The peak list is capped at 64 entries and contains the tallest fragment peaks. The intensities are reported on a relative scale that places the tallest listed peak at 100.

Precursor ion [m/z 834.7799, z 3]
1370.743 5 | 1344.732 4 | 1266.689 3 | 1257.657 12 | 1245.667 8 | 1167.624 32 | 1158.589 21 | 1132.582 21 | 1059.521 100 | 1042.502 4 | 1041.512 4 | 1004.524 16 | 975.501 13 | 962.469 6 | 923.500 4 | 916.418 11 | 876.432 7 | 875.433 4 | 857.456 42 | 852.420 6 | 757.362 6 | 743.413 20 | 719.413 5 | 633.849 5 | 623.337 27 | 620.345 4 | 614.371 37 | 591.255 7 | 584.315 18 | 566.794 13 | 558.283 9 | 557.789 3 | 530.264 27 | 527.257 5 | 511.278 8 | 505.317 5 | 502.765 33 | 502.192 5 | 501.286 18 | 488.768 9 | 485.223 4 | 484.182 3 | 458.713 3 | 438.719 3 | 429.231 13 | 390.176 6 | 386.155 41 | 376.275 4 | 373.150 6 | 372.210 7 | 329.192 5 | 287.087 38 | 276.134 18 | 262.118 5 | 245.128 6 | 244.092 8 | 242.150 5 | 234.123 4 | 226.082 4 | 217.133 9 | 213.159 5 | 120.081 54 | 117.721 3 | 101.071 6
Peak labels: immonium Q = 101.071, immonium F = 120.081, int. VI = 213.159, int. EN-H2O = 226.082, int. NF-CO = 234.123, int. QL = 242.150, int. EN = 244.092, int. NF = 262.118, int. FQ = 276.134, y3 = 329.192, int. NFQ = 390.176, b3 = 501.286, y9++ = 530.264, b4 = 614.371, b5 = 743.413, y6-NH3 = 757.362, b6 = 857.456, y7 = 875.433, y8 = 962.469, b7 = 1004.524, y9-H2O = 1041.512, y9-NH3 = 1042.502, y9 = 1059.521, b8 = 1132.582, y10 = 1158.589, b9 = 1245.667, y11 = 1257.657, b10 = 1344.732, y12 = 1370.743
Interpretation: [TMT6plex]-DGVIENFQLVVPSTW[Dioxidation]NLGPR
Chance of being right: 0.85
Next best: none of these [0.15]
Elemental formula: C110[13C]4H177N28[15N]O34; Share of listed intensity explained: 56%; Source protein: Periplasmic [NiFe] hydrogenase large subunit (DQK91_07035, A0A6P1ZIP9); Taxon: Oceanidesulfovibrio marinus

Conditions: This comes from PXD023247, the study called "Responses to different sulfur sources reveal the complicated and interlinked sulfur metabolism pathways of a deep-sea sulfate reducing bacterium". The sample derives from Oceanidesulfovibrio marinus. Conditions of this sample: run type: fraction series; strain: CS1; material: cells. Proteolytic enzyme: trypsin. Instrument = Q Exactive Plus; fragmentation = HCD.